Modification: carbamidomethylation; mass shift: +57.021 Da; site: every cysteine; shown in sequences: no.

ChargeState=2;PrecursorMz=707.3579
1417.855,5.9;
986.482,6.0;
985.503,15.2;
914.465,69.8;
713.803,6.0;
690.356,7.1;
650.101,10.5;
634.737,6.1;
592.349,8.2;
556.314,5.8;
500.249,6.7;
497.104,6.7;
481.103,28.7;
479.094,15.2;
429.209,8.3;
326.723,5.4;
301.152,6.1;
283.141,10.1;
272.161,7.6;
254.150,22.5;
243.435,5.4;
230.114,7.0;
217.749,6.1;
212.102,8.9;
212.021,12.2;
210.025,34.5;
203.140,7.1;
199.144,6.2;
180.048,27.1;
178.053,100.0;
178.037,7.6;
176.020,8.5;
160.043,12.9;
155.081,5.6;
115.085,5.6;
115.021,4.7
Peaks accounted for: 115.085 [a2], 212.102 [b3-H2O], 230.114 [b3], 283.141 [b4-H2O], 301.152 [b4], 429.209 [b5], 500.249 [b6], 556.314 [y5], 914.465 [y9], 985.503 [y10]
Peptide call: AASAQAPSSSPGNIR
Confidence: high
Competing matches: -
Theoretical neutral mass: 1412.7008 Da
Error: +0.3 ppm
Explained intensity: 28%
Backbone bonds with an ion: 5 of 14
From protein: Ensconsin (Map7, O88735)
Protein positions: 357-371
Measured neutral mass: 1412.701 Da
Residues the ladder does not order: A1-S3, P7-S10, P11-R15

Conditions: Sample origin: Mus musculus. Digestion protease: trypsin. The data come from Q Exactive HF. Note that fragments of known charge are reported as if singly charged.